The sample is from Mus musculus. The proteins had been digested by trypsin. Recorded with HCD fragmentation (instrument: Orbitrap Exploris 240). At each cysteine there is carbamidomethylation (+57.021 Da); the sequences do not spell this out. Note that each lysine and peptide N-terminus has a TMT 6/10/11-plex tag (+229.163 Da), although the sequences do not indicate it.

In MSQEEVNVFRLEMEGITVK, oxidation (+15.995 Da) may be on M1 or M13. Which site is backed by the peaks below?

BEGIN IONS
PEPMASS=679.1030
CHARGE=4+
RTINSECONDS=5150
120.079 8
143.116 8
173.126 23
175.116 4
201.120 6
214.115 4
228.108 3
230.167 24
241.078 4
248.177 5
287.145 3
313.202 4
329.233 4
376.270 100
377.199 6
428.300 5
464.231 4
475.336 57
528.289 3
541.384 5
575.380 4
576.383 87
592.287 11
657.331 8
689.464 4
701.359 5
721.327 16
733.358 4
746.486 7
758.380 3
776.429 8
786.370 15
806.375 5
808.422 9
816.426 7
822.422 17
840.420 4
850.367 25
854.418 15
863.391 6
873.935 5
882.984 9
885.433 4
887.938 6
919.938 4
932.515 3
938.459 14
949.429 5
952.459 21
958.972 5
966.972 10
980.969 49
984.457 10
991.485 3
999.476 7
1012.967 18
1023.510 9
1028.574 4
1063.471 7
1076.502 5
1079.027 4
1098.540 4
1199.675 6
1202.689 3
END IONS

The answer is M1, corresponding to M[Oxidation]SQEEVNVFRLEMEGITVK. The fragment evidence, b4 at 721.327, b5 at 850.367 and b12++ at 854.418, agrees with M1 but not with M13.

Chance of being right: 0.99
Assignments:
376.27  y1
576.38  y3
475.34  y2
850.37  b5
230.17  whole tag
173.13  internal TV-CO
1012.97  b15++
721.33  b4
854.42  b12++
786.37  b5-CH4SO
592.29  b3
984.46  b14++
882.98  y13++
657.33  b4-CH4SO
776.43  y11++
120.08  immonium F
746.49  y5
999.48  b7-CH4SO
1063.47  b7
377.20  b1
201.12  internal TV
949.43  b6
885.43  b6-CH4SO
689.46  y4
214.12  internal VN
733.36  b10++
464.23  b2
919.94  b13++
1098.54  b8-CH4SO
932.52  y14++
528.29  b3-CH4SO